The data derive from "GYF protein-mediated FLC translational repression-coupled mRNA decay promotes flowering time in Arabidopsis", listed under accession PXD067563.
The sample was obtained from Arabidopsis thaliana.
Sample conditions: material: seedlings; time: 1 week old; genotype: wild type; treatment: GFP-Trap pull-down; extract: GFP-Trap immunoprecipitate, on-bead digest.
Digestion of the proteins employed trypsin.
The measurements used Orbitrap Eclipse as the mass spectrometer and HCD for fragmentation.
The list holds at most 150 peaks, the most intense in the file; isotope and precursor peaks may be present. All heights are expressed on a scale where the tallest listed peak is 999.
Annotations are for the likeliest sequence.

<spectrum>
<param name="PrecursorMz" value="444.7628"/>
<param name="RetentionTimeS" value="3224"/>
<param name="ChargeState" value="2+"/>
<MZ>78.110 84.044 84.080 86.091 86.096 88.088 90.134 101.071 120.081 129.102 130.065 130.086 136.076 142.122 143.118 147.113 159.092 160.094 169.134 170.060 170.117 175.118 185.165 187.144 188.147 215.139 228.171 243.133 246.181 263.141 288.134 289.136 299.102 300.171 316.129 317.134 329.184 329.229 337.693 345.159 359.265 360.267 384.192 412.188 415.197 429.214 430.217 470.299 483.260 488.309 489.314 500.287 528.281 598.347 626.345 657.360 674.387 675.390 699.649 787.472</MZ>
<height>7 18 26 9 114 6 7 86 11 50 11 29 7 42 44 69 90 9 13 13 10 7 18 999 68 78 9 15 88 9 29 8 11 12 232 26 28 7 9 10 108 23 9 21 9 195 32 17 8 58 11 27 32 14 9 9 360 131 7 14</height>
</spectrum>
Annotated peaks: a2 = 187.144 | y5 = 674.387 | int WE = 316.129 | int IWE = 429.214 | y5 13C = 675.390 | imm L/I = 86.096 | y3 = 359.265 | imm W = 159.092 | y2 = 246.181 | b2 = 215.139 | y1 = 147.113 | a2 13C = 188.147 | y4 = 488.309 | y1-18 = 129.102 | int IWE 13C = 430.217 | int WELV = 528.281 | y1-17 = 130.086 | int WE-28 = 288.134 | y5-17^2 = 329.184 | imm K-17 = 84.080 | int WE 13C = 317.134 | y3 13C = 360.267 | imm E-18 = 84.044 | y4-18 = 470.299 | int EL = 243.133 | y6 = 787.472 | int IW = 300.171 | y4 13C = 489.314 | y2-18 = 228.171 | imm W 13C = 160.094 | y5^2 = 337.693 | y5-17 = 657.360 | int WE-28 13C = 289.136
Assignment: TIWELVK, near certain, 99%
Mods: none | Molecular formula: C43H69N9O11 | Monoisotopic mass: 887.5117 Da | Backbone bonds with an ion: 6 of 6 | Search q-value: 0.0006 | Observed mass: 887.511 Da